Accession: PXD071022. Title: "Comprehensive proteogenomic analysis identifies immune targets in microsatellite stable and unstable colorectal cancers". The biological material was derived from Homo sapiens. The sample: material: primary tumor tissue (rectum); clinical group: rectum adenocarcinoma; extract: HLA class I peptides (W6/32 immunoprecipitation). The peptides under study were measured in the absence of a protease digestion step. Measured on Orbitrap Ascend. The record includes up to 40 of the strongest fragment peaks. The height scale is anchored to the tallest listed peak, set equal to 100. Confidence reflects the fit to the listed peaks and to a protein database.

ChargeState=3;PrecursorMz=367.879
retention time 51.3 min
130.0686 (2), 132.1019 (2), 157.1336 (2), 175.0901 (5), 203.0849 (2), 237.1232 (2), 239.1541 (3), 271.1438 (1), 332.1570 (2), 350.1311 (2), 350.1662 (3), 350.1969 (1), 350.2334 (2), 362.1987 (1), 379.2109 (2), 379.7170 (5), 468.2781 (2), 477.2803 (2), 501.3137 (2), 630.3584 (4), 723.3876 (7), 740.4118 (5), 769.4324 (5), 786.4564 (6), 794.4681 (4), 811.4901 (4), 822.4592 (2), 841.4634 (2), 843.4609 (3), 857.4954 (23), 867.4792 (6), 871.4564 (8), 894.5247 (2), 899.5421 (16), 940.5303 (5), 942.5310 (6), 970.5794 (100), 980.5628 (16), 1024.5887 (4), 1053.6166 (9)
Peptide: MALRERNVL - 0.99
Calculated monoisotopic mass: 1100.6124 Da; Matched intensity: 56%; Bond coverage: 8 of 8; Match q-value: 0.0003
Matched peaks:
132.1019: y1
175.0901: a2
203.0849: b2
362.1987: precursor-NH3+++
379.2109: b6++
477.2803: y8-NH3++
501.3137: y4
630.3584: y5
769.4324: y6-NH3
786.4564: y6
843.4609: a7
871.4564: b7
899.5421: y7
970.5794: y8